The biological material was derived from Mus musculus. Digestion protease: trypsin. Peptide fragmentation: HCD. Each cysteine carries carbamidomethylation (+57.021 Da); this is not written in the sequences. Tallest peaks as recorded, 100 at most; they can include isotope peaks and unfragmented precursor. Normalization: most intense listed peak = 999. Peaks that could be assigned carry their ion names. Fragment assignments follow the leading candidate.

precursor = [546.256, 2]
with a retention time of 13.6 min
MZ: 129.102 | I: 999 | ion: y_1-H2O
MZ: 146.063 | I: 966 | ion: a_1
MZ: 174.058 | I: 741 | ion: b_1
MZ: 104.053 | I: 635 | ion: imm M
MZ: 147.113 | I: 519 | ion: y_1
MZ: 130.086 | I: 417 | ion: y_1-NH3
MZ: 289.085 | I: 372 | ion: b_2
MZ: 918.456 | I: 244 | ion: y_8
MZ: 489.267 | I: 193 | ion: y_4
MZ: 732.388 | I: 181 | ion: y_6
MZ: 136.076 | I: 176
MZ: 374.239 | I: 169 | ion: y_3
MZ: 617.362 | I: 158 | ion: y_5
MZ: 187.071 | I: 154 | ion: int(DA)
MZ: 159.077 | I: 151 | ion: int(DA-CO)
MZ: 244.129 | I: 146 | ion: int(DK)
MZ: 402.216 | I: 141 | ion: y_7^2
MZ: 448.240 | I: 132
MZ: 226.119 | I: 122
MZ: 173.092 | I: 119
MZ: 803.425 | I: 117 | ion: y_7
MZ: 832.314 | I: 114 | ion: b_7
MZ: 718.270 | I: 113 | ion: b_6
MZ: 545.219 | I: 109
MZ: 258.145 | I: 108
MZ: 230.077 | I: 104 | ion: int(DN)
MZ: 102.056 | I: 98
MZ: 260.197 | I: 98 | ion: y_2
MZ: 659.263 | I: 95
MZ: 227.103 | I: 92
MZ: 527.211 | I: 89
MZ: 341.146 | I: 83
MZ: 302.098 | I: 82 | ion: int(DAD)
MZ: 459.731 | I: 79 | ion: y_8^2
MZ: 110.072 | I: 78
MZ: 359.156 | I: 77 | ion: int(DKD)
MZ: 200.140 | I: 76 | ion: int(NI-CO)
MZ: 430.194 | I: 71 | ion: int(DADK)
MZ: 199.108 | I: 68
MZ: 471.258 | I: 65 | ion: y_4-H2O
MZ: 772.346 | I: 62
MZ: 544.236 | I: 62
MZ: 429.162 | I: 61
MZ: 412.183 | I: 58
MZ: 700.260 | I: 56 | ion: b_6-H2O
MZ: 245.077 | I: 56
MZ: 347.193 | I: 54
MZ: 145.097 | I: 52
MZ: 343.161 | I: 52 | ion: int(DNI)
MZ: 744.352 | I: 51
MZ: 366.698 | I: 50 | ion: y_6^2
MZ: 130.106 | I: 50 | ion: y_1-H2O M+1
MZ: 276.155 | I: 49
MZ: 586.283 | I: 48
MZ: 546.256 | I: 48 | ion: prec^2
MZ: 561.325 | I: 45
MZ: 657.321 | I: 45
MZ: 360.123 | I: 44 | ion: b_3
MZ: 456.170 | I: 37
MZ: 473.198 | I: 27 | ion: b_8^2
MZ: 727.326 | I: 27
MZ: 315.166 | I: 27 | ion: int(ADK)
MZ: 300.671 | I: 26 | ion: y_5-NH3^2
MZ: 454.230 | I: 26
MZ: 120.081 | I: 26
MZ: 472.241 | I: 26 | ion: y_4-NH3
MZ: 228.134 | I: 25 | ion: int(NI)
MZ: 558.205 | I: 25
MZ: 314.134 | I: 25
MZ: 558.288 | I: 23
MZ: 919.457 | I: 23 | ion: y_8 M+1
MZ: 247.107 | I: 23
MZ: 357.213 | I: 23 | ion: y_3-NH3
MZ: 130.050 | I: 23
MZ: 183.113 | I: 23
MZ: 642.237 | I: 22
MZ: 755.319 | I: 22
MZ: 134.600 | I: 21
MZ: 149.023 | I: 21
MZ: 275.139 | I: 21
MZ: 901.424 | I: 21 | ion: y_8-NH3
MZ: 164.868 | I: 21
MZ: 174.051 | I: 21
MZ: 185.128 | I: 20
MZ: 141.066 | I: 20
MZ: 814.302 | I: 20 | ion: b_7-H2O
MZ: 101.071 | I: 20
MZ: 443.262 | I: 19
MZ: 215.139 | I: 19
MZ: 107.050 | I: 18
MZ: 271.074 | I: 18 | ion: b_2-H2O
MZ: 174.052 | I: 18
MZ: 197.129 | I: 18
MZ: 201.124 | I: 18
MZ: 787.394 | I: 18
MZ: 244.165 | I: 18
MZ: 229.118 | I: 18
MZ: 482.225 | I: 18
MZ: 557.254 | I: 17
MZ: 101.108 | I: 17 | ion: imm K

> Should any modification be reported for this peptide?
Yes, this peptide has acetylation on the N-terminus.

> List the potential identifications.
(ac)-MDADKDNIK, probability 99%

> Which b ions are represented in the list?
b1, b2, b3, b6, b7 and b8.

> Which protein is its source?
N-myc-interactor (Nmi, O35309), residues 1 to 9.